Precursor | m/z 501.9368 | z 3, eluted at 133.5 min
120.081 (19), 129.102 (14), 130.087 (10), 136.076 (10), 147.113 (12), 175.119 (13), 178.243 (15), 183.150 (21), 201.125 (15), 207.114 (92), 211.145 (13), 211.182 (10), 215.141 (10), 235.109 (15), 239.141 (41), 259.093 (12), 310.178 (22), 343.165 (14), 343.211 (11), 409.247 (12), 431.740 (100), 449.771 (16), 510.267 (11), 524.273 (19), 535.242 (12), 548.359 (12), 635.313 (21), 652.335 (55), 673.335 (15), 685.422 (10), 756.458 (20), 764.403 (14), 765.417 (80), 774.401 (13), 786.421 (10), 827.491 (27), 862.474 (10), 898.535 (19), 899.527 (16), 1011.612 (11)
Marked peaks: 175.119 (y1+ +R) | 548.359 (y4+ +FLI) | 685.422 (y5+ +H) | 343.211 (y5++) | 756.458 (y6+ +A) | 827.491 (y7+ +A) | 898.535 (y8+ +A) | 449.771 (y8++) | 1011.612 (y9+ +L) | 235.109 (b2+ +SF) | 207.114 (a2+) | 120.081 (Imm-F)
Peptide candidates:
1) SFEELAAAHFLIR (almost certain, 99%)
Chemical formula: C70H106N18O19
Cleavages seen: 8 of 12
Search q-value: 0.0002
From protein: DNA-directed RNA polymerase III subunit RPC3 (let-611, Q8IG67)

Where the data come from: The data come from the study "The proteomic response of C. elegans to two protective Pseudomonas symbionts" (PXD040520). The sample material stems from Caenorhabditis elegans. The study asks how two protective Pseudomonas isolates from the natural C. elegans microbiota change the host proteome. Wild-type worms were raised on peptone-free medium plates with lawns of P. lurida MYb11, P. fluorescens MYb115 or the control E. coli OP50, and were harvested as young adults, with four biological replicates per diet. Conditions of this sample: material: whole body; genotype: wild type; treatment: Pseudomonas lurida MYb11; time: 12 h post L4 (young adult); medium: peptone-free medium plates. Proteins were digested with trypsin. Precursors were fragmented using HCD; instrument: Orbitrap Fusion Lumos.